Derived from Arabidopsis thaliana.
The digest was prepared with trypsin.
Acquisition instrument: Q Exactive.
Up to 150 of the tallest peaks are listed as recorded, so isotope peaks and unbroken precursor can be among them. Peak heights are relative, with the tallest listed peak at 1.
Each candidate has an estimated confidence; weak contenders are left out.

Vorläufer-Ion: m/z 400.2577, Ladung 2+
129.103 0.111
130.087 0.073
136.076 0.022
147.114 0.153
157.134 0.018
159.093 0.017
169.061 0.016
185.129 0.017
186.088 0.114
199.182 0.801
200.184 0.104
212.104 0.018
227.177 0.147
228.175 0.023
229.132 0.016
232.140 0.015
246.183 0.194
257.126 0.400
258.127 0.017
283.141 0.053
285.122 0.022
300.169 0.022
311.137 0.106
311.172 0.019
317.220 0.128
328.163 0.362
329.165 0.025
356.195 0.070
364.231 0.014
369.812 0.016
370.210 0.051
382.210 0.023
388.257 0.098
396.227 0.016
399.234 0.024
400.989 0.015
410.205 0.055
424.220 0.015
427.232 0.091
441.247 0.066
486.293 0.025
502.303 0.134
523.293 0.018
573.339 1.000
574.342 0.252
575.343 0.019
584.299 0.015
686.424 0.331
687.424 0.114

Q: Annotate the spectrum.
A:
- y_1, 147.114
- y_2, 246.183
- y_3, 317.220
- y_4, 388.257
- y_5, 502.303
- y_6, 573.339
- y_7, 686.424
- b_2, 227.177
- y_1-H2O, 129.103
- y_1-NH3, 130.087
- a_2, 199.182
- int LA-CO, 157.134
- int LA, 185.129
- int AN, 186.088
- int ANA, 257.126
- int ANAA, 328.163
- int NAAV, 356.195
- int LANA, 370.210
- a_2 iso1, 200.184
- int ANA iso1, 258.127
- int ANAA iso1, 329.165
- y_6 iso1, 574.342
- y_6 iso2, 575.343
- y_7 iso1, 687.424

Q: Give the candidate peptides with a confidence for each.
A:
#1 LLANAAVK (0.99)

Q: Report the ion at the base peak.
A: mz=573.339; ion=y_6; description=the last 6 residues (ANAAVK), charge 1+

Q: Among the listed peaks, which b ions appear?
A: b2.

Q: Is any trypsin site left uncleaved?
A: Zero.